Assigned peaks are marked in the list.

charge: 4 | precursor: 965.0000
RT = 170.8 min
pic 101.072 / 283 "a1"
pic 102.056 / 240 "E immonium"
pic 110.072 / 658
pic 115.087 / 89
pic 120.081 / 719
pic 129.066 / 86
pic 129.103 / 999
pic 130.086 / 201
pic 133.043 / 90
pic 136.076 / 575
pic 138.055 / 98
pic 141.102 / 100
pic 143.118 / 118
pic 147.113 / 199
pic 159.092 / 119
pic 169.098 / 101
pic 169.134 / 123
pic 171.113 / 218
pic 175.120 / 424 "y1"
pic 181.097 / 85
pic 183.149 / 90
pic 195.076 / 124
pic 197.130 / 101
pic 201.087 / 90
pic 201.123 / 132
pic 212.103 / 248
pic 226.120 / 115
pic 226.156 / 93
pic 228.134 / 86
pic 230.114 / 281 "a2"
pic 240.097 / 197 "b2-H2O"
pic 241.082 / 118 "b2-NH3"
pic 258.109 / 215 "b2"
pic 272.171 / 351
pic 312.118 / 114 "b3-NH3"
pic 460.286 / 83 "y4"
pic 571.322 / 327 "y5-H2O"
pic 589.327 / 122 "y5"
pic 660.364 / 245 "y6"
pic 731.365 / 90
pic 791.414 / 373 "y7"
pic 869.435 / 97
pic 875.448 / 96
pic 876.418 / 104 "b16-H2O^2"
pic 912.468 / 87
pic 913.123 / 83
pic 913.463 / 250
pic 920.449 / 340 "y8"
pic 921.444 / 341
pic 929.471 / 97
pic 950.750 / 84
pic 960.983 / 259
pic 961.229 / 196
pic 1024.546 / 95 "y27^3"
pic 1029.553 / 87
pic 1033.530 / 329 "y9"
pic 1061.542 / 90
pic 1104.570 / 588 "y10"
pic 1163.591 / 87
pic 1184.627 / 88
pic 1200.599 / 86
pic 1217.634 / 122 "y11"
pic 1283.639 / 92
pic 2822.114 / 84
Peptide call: QEAEEAKEALLQASRDQKKTQEQLALEMAELTAR
P(correct): 0.90
Share of listed intensity explained: 36%
Bond coverage: 11 of 33
Order not shown by the fragments: Q1-E2, A3-K7, E8-Q23, L31-A33

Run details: The biological source of the sample is Homo sapiens. Recorded for this sample: material: peripheral blood mononuclear cells; treatment: inflammatory stimulation plus dexamethasone; extract: cytoplasmic proteins. For digestion, trypsin was used. Fragmentation type: HCD.